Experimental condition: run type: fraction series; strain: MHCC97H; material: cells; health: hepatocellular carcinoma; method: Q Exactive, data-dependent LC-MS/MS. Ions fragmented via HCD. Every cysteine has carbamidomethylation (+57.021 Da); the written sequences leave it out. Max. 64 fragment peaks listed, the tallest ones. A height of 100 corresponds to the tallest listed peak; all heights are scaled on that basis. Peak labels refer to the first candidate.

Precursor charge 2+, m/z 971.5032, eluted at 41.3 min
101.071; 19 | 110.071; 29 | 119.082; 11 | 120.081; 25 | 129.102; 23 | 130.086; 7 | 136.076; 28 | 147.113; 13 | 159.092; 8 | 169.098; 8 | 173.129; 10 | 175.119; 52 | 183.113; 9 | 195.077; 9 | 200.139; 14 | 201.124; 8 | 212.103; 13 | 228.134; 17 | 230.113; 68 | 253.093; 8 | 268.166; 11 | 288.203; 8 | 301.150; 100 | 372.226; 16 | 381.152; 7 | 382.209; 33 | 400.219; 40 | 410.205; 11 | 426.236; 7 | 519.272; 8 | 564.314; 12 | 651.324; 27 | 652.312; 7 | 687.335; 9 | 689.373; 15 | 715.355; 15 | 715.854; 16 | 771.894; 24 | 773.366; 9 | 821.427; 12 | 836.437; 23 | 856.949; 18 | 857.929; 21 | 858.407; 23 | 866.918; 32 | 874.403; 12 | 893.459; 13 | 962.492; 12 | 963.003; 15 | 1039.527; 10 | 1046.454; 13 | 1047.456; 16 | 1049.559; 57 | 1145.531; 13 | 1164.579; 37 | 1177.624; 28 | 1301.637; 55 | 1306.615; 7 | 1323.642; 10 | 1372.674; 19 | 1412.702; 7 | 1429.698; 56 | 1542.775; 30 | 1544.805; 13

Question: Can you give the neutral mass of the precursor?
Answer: 1940.992 Da, where the mass equals 2 times (m/z − 1.00728).

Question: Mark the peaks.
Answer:
ion	m/z
imm. Q	101.071
imm. H	110.071
imm. F	120.081
y1	175.119
b2-H2O	212.103
b2	230.113
HD internal	253.093
y2	288.203
b3	301.150
a4	372.226
GAHD internal	381.152
b4-H2O	382.209
b4	400.219
y4	519.272
y12 2+	651.324
y6	689.373
y14 2+	715.355
y14 2+ isotope	715.854
y15 2+	771.894
y16 2+	821.427
y7	836.437
y17 2+	856.949
b9	893.459
precursor-H2O 2+	962.492
precursor-NH3 2+	963.003
y10	1049.559
y11	1164.579
y12	1301.637
y13	1372.674
y14	1429.698
y15	1542.775

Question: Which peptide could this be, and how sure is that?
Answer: TQAVLGAHDGGVFGLCALR - 99%

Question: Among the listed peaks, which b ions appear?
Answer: b2, b3, b4 and b9.